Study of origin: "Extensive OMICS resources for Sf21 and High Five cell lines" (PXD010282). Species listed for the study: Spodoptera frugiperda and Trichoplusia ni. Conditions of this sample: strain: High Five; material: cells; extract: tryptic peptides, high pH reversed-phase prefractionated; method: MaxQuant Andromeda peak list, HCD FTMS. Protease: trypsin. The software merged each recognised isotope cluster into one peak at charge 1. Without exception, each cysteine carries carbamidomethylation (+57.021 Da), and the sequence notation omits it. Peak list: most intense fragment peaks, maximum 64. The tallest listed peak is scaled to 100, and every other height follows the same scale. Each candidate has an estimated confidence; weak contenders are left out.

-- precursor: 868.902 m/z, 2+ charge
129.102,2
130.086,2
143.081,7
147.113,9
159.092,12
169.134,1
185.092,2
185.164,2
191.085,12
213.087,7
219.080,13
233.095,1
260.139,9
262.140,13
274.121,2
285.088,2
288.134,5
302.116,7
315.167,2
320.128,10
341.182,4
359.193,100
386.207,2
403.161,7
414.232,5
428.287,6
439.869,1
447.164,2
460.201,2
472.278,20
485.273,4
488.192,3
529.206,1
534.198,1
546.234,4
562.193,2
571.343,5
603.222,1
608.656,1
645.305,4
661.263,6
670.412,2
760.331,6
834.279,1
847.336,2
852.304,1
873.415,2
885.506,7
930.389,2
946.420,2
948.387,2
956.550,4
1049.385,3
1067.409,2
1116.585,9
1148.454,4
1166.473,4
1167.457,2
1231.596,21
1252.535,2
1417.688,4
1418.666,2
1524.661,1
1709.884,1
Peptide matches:
1. SMTWDCASQVVIPDK	high
Mods: only the fixed ones; Share of listed intensity explained: 81%; Cleavages seen: 12 of 14; From protein: Elongation factor Tu (LOC113491704, A0A7E5V8K9); Position in protein: 381-395; Taxon: Trichoplusia ni; Observed mass: 1735.789 Da; Peptide ends: one end was not made by the enzyme; Stretches of unproven order: S1-M2, S8-Q9
Interpreted peaks:
129.102,2 y1-H2O
130.086,2 y1-NH3
143.081,7 n/a
147.113,9 y1
159.092,12 immonium W
169.134,1 n/a
185.092,2 int(PD-CO)
185.164,2 n/a
191.085,12 a2
213.087,7 int(PD)
219.080,13 b2
233.095,1 int(MT)
260.139,9 int(TW-CO)
262.140,13 y2
274.121,2 n/a
285.088,2 n/a
288.134,5 int(TW)
302.116,7 b3-H2O
315.167,2 int(SQV)
320.128,10 b3
341.182,4 y3-H2O
359.193,100 y3
386.207,2 int(ASQV)
403.161,7 int(TWD)
414.232,5 n/a
428.287,6 n/a
439.869,1 n/a
447.164,2 int(CASQ)
460.201,2 n/a
472.278,20 y4
485.273,4 n/a
488.192,3 b4-H2O
529.206,1 n/a
534.198,1 n/a
546.234,4 n/a
562.193,2 n/a
571.343,5 y5
603.222,1 b5-H2O
608.656,1 n/a
645.305,4 n/a
661.263,6 n/a
670.412,2 y6
760.331,6 n/a
834.279,1 b7-H2O
847.336,2 n/a
852.304,1 b7
873.415,2 n/a
885.506,7 y8
930.389,2 n/a
946.420,2 n/a
948.387,2 n/a
956.550,4 y9
1049.385,3 b9-H2O
1067.409,2 b9
1116.585,9 y10
1148.454,4 b10-H2O
1166.473,4 b10
1167.457,2 n/a
1231.596,21 y11
1252.535,2 n/a
1417.688,4 y12
1418.666,2 n/a
1524.661,1 n/a
1709.884,1 n/a